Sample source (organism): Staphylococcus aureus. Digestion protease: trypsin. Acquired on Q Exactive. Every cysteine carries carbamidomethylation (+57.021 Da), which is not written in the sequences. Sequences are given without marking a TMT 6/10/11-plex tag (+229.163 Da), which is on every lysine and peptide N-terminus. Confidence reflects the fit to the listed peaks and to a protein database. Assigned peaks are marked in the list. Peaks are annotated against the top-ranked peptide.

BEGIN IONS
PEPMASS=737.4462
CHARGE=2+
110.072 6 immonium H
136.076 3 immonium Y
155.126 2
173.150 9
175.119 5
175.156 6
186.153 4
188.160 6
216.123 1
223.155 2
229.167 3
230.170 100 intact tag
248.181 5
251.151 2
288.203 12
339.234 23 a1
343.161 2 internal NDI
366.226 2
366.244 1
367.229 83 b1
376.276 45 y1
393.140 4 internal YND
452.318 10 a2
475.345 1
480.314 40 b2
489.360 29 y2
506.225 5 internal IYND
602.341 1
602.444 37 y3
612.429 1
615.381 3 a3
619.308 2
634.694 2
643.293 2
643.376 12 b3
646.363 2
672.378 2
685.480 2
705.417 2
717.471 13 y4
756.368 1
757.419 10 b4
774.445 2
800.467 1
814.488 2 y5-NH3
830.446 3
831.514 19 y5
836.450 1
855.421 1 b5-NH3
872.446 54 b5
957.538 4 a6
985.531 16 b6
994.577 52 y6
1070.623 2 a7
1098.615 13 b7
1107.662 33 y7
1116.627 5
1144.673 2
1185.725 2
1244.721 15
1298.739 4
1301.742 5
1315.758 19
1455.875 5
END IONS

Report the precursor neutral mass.
Multiplying (m/z − 1.00728) by 2 gives a neutral mass of 1472.878 Da.

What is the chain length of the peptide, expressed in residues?
It has 8 residues.

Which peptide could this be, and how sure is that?
1) HIYNDILK (firm)